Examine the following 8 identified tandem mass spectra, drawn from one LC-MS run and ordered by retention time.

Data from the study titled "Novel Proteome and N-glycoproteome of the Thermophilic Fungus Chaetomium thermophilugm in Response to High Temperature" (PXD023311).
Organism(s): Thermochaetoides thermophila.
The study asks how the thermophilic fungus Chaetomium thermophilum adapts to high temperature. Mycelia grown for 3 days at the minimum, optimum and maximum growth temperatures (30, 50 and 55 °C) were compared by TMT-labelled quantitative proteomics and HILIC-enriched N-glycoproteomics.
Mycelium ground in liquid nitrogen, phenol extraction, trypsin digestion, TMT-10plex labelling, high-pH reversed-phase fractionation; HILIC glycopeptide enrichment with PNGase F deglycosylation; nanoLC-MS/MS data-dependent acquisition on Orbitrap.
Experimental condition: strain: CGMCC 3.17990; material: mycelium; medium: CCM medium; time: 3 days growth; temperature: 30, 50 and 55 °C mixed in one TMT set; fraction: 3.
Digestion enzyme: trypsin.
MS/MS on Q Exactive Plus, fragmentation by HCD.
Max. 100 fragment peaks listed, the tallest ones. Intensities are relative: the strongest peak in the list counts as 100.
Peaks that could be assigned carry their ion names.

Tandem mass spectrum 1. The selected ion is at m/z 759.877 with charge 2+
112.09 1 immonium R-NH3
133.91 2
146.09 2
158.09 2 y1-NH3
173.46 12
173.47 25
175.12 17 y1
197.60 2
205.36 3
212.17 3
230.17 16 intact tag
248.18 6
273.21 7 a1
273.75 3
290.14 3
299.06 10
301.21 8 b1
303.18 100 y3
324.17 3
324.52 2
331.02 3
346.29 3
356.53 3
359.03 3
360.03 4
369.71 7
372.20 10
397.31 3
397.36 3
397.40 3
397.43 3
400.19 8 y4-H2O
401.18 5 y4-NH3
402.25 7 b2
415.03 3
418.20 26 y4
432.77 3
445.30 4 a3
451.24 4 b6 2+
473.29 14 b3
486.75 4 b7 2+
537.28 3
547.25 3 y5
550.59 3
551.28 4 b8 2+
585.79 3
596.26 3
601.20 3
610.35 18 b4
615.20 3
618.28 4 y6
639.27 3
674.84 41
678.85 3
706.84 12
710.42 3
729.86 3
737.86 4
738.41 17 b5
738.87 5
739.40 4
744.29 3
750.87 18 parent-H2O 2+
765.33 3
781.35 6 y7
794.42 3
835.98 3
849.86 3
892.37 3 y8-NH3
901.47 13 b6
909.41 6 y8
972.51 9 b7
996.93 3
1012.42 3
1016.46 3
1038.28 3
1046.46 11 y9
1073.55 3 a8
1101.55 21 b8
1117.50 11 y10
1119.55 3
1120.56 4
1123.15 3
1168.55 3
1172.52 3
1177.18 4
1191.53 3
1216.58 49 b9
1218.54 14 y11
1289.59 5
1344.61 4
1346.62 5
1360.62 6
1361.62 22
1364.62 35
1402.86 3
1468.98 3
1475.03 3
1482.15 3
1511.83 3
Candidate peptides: {"[TMT6plex]-ATAHQYAEN[Deamidated]GAR": "near certain"}
Modifications: a TMT 6/10/11-plex tag on the N-terminus and deamidation on N9
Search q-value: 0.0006

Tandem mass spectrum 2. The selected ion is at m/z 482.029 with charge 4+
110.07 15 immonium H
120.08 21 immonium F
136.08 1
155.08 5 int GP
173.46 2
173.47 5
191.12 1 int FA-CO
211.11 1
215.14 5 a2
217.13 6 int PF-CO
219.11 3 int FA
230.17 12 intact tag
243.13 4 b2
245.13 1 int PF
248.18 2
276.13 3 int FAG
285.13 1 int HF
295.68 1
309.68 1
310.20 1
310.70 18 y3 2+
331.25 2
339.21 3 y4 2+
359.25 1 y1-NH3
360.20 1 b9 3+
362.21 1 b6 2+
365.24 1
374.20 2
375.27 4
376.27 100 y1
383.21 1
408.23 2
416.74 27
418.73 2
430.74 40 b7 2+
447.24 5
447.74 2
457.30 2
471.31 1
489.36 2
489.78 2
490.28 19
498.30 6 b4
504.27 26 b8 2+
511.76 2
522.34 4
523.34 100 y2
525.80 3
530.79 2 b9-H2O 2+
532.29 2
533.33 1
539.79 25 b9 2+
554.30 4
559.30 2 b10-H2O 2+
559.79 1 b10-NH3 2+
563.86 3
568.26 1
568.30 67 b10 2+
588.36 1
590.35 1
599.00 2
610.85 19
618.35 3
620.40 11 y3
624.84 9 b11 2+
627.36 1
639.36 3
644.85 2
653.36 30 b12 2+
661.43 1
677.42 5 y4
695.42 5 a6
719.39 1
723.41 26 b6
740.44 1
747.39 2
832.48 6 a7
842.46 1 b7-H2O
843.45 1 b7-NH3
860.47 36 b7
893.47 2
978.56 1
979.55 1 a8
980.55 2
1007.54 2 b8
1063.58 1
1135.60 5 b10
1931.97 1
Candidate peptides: {"LEVRPQHFAGLGPFK[TMT6plex]": "near certain"}
Modifications: a TMT 6/10/11-plex tag on K15
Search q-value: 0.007

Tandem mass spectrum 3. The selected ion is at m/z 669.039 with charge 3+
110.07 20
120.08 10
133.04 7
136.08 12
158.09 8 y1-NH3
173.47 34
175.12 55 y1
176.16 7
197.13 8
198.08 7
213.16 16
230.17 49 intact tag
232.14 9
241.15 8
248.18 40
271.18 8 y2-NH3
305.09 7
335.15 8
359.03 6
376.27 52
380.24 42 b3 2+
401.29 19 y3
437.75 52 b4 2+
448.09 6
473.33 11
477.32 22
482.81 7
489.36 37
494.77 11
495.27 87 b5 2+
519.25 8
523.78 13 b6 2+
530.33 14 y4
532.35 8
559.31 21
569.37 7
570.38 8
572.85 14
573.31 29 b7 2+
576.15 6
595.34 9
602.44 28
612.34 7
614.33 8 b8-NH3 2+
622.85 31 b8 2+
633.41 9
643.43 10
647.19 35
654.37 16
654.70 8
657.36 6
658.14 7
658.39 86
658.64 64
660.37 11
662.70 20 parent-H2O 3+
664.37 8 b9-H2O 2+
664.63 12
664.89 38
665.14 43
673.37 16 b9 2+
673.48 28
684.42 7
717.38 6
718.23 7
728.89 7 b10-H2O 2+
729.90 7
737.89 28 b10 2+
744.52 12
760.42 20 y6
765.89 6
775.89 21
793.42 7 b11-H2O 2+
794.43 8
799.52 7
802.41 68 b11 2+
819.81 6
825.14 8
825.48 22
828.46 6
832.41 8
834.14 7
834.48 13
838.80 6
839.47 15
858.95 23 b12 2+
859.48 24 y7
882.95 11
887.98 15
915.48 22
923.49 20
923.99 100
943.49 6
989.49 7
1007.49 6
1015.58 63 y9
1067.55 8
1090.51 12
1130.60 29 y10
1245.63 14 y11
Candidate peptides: {"[TMT6plex]-GK[TMT6plex]DDDGVVTEELLR picked at isotope +1": "near certain"}
Modifications: a TMT 6/10/11-plex tag on the N-terminus and a TMT 6/10/11-plex tag on K2
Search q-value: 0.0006

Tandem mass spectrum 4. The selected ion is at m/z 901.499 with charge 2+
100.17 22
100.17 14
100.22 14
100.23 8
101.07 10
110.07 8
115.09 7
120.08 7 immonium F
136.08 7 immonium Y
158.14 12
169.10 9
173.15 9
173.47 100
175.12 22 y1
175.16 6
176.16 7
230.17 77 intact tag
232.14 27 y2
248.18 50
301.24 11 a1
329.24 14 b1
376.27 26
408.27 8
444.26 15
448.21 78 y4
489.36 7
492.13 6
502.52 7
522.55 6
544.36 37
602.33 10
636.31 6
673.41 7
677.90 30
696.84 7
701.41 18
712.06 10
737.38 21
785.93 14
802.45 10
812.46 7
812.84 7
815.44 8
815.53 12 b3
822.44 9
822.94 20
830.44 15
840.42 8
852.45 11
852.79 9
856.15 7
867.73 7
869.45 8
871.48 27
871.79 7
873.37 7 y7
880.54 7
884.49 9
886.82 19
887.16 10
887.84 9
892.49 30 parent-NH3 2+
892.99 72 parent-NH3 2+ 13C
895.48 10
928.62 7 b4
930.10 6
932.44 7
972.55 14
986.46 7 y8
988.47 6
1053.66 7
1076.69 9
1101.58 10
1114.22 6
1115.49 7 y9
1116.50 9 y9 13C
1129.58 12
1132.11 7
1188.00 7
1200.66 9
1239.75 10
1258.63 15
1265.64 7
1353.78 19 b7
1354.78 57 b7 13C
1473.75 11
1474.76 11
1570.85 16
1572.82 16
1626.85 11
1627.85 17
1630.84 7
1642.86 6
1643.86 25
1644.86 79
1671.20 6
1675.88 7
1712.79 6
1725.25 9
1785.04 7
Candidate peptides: {"[TMT6plex]-VK[TMT6plex]EIFYDSEGR picked at isotope +1": "near certain"}
Modifications: a TMT 6/10/11-plex tag on the N-terminus and a TMT 6/10/11-plex tag on K2
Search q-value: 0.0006

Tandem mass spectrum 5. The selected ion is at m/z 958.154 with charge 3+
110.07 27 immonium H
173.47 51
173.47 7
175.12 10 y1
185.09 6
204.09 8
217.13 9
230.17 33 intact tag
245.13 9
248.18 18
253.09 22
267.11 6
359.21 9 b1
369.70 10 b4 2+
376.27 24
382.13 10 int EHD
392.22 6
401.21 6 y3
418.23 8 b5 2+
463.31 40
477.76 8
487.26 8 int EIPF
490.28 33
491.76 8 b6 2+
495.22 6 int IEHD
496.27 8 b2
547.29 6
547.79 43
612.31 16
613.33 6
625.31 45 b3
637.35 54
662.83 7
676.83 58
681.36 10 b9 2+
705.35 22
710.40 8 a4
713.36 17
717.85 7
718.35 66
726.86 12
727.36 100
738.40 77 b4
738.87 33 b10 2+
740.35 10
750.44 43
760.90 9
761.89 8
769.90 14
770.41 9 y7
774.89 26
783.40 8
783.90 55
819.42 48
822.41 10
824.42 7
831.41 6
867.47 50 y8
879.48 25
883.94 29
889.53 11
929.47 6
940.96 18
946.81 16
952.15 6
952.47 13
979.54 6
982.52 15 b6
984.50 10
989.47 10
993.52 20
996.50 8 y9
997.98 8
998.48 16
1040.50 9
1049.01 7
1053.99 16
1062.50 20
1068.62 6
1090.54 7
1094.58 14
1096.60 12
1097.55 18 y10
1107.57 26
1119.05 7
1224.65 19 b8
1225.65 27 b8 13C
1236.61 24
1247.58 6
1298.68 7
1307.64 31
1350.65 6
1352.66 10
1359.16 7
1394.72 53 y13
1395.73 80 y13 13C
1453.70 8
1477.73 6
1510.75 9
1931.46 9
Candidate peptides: {"[TMT6plex]-EHEIPFIEHDPSITEPGLAQPER picked at isotope +2": "near certain"}
Modifications: a TMT 6/10/11-plex tag on the N-terminus
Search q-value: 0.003

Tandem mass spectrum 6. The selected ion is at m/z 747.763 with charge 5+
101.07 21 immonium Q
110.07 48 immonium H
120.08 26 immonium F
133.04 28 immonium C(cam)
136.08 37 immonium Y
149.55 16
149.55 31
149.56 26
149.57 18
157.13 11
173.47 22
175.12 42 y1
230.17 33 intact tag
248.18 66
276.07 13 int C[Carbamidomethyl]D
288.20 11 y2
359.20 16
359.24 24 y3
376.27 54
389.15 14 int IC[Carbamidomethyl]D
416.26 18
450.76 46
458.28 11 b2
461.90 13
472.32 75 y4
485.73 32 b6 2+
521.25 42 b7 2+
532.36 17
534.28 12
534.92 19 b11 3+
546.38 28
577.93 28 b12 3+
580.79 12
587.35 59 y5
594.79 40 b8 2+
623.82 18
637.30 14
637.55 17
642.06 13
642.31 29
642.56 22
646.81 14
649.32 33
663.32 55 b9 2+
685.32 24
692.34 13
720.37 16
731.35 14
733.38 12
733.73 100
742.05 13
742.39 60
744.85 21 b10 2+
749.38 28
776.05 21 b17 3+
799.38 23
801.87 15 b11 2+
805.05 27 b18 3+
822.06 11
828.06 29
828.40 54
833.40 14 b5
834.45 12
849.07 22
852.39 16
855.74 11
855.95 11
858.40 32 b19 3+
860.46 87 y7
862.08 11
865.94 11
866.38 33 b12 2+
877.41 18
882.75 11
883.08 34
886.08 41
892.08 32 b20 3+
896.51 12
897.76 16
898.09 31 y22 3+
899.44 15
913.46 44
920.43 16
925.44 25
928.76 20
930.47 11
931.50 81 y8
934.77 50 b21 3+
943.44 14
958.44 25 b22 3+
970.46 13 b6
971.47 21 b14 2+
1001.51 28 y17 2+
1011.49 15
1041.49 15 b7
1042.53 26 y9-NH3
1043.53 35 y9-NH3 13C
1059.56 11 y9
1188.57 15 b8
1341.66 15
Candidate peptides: {"[TMT6plex]-VEC[Carbamidomethyl]QSHAFHYNEPLRVESC[Carbamidomethyl]TQAIC[Carbamidomethyl]DLALR picked at isotope +2": "near certain"}
Modifications: a TMT 6/10/11-plex tag on the N-terminus, carbamidomethylation on C3, carbamidomethylation on C19 and carbamidomethylation on C24
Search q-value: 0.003

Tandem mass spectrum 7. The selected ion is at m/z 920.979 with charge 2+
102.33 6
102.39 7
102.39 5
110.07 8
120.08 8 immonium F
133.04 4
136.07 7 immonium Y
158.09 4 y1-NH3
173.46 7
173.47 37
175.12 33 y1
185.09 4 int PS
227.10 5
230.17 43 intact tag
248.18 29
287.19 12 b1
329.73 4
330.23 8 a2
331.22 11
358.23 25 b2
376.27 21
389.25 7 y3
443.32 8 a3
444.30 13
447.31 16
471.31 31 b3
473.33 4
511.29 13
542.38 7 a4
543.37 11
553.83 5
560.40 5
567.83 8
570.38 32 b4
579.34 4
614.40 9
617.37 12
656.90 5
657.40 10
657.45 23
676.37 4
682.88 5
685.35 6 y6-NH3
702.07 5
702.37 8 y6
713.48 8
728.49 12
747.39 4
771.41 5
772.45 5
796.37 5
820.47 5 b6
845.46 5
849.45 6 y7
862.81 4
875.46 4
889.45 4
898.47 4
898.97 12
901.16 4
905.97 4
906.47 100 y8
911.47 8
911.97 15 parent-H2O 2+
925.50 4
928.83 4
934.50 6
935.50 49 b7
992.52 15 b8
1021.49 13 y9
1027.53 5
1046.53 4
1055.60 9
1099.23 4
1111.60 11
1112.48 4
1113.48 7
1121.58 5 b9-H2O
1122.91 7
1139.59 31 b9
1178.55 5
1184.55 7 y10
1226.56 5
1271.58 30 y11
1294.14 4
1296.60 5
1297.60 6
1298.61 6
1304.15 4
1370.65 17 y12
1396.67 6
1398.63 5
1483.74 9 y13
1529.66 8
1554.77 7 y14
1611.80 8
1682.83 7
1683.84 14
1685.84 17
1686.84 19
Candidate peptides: {"[TMT6plex]-GALVSYN[Deamidated]GFPSETLR": "near certain"}
Modifications: a TMT 6/10/11-plex tag on the N-terminus and deamidation on N7
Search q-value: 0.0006

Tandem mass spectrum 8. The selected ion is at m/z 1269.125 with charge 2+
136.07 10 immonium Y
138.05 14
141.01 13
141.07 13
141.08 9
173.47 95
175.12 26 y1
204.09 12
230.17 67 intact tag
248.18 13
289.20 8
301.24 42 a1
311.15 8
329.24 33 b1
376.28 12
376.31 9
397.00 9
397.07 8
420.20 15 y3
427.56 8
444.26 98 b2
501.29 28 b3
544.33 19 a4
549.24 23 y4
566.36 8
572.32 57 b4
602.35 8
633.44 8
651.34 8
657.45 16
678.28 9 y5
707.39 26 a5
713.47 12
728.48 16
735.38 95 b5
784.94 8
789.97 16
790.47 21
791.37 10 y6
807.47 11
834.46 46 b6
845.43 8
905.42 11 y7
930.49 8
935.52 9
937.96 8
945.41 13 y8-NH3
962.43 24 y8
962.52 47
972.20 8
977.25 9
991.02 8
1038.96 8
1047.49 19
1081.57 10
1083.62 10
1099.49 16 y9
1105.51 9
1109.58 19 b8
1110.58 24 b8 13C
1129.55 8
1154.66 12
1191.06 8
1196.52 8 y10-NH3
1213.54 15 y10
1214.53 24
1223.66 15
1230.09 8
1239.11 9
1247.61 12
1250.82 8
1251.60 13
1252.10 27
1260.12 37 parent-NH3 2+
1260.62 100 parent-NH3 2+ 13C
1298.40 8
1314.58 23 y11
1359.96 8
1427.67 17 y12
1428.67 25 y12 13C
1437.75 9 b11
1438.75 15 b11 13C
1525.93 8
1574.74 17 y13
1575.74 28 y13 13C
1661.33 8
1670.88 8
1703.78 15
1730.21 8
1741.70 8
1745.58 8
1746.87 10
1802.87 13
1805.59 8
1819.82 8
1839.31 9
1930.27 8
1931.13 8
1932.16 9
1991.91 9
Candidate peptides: {"[TMT6plex]-VDGAYVQFLTNHGNLEENMR picked at isotope +1": "near certain"}
Modifications: a TMT 6/10/11-plex tag on the N-terminus
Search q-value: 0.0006